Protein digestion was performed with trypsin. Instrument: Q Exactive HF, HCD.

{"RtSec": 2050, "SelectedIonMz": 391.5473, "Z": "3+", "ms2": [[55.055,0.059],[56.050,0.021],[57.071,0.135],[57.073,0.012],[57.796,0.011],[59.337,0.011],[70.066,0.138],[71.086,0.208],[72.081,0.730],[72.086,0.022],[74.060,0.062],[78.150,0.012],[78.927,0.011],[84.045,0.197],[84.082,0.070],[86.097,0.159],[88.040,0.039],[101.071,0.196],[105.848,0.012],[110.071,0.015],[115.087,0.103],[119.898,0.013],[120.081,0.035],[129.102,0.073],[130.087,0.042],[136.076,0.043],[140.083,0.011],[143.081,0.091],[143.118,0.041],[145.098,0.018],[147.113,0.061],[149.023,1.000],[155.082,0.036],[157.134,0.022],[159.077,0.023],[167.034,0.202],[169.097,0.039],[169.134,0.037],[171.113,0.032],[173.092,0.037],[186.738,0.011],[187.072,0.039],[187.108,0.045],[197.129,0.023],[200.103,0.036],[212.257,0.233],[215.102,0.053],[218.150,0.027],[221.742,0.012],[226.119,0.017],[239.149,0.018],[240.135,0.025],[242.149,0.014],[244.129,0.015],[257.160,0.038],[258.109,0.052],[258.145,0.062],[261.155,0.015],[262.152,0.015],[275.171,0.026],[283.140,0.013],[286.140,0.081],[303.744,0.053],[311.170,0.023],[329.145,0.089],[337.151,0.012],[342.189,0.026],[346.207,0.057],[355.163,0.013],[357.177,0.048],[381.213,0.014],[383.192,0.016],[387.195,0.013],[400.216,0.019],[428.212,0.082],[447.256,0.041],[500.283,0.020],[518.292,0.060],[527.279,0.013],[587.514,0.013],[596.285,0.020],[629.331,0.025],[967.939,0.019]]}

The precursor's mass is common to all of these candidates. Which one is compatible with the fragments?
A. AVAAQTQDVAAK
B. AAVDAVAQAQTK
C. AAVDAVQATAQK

The answer is AAVDAVQATAQK, option C. Matched b and y ions: 6 for A, 8 for B and 11 for C.

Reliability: 99%
Interpreted peaks: 72.081 = immonium V; 74.060 = y1++; 84.045 = immonium Q-NH3; 84.082 = immonium K-NH3; 88.040 = immonium D; 101.071 = immonium Q; 115.087 = a2; 129.102 = y1-H2O; 130.087 = y1-NH3; 143.081 = b2; 147.113 = y1; 226.119 = internal ATA-H2O; 242.149 = b3; 244.129 = internal ATA; 257.160 = y2-H2O; 258.145 = y2-NH3; 275.171 = y2; 286.140 = internal AVD; 346.207 = y3; 357.177 = b4; 400.216 = y8-NH3++; 428.212 = b5; 447.256 = y4; 500.283 = y5-H2O; 518.292 = y5; 527.279 = b6; 629.331 = y6-NH3